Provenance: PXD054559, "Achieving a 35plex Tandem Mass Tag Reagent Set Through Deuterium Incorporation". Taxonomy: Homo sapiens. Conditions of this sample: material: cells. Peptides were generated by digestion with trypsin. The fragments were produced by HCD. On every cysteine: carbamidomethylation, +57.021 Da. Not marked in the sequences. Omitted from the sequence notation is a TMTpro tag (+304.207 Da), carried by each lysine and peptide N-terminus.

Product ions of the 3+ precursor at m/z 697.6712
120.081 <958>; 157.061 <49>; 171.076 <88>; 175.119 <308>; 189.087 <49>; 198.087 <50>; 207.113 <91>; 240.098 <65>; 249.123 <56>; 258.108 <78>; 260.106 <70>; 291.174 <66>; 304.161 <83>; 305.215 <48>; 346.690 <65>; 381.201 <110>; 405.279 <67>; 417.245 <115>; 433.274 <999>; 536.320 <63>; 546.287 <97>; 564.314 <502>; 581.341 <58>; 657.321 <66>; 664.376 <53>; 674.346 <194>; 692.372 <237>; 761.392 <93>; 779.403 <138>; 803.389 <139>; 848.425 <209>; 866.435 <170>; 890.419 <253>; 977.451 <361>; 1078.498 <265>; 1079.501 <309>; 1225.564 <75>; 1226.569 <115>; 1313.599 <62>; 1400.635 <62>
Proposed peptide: QMQSSFTSSEQELER
Estimated probability: 0.99
Competing matches: n/a
Mods: only the fixed ones; Error: +0.3 ppm; Explained intensity: 90%; Bonds covered: 14 of 14; From protein: Kinectin (KTN1, Q86UP2); Protein positions: 1177-1191; Measured neutral mass: 2089.992 Da; Residues the ladder does not order: none
Marked peaks:
120.081 → imm(F)
171.076 → internal-TS-H2O
175.119 → y1
189.087 → internal-TS
240.098 → internal-EQ-H2O
249.123 → internal-FT
258.108 → internal-EQ
260.106 → internal-MQ
304.161 → y2
305.215 → whole tag
405.279 → a1
417.245 → y3
433.274 → b1
536.320 → a2
546.287 → y4
564.314 → b2
657.321 → y5-NH3
664.376 → a3
674.346 → y5
692.372 → b3
761.392 → b4-H2O
779.403 → b4
803.389 → y6
848.425 → b5-H2O
866.435 → b5
890.419 → y7
977.451 → y8
1078.498 → y9
1079.501 → y9 M+1
1225.564 → y10
1400.635 → b10-NH3